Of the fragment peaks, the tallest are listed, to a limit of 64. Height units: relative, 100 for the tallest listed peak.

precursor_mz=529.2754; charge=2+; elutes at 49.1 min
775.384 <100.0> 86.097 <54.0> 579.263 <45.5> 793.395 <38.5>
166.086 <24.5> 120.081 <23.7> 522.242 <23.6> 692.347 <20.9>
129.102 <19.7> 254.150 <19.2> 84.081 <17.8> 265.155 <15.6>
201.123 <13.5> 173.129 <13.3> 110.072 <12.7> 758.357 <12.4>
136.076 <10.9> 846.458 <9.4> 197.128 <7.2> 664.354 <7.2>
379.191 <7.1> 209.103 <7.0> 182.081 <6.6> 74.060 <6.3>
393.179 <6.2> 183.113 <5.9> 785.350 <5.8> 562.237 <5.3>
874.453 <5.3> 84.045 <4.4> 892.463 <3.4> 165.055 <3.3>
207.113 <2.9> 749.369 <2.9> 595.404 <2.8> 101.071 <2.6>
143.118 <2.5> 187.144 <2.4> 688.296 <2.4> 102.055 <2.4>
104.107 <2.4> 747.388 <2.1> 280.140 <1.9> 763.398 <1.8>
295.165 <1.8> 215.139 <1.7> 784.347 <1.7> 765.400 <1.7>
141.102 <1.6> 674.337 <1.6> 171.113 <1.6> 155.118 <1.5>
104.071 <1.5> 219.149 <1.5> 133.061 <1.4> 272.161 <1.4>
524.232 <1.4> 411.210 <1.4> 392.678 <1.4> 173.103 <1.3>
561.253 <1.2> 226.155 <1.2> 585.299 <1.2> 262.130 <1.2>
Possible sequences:
1. HAAGGQGLTVF (prob. 99%)
Formula: C47H72N14O14
Monoisotopic mass: 1056.5352 Da
Mass error: +0.9 ppm
Intensity explained: 78%
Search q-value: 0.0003
From protein: Tyrosine-protein kinase Fyn (FYN, P06241)
Species: Homo sapiens
Measured neutral mass: 1056.536 Da
Order not shown by the fragments: H1-A2, G4-Q6
Peak annotations:
166.086	y_1
265.155	y_2
209.103	b_2
280.140	b_3
522.242	b_6
579.263	b_7
692.347	b_8
793.395	b_9
892.463	b_10
262.130	b_3-H2O
561.253	b_7-H2O
562.237	b_7-NH3
674.337	b_8-H2O
775.384	b_9-H2O
874.453	b_10-H2O
664.354	a_8
765.400	a_9
143.118	internal GL-CO
171.113	internal GL
173.129	internal TV-CO
183.113	internal TV-H2O
187.144	internal LT-CO
197.128	internal LT-H2O
201.123	internal TV
215.139	internal LT
254.150	internal GLT-H2O
272.161	internal GLT
74.060	immonium T
84.045	immonium Q-NH3
86.097	immonium L/I
101.071	immonium Q
110.072	immonium H
120.081	immonium F

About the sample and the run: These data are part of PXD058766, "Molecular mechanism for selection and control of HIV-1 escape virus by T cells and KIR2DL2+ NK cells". Species in the dataset: Homo sapiens and Human immunodeficiency virus 1. Experimental condition: strain: CD4.221-C*12:02; material: B lymphoblastoid cells; treatment: HIV-1 NL4-3 PolV472A infection; genotype: virus Pol V472A mutant; time: 3 days post infection; extract: HLA class I peptides (W6/32 immunoprecipitation); fraction: even fraction pool. The peptides were not produced by a protease digestion step. MS instrument: Q Exactive HF.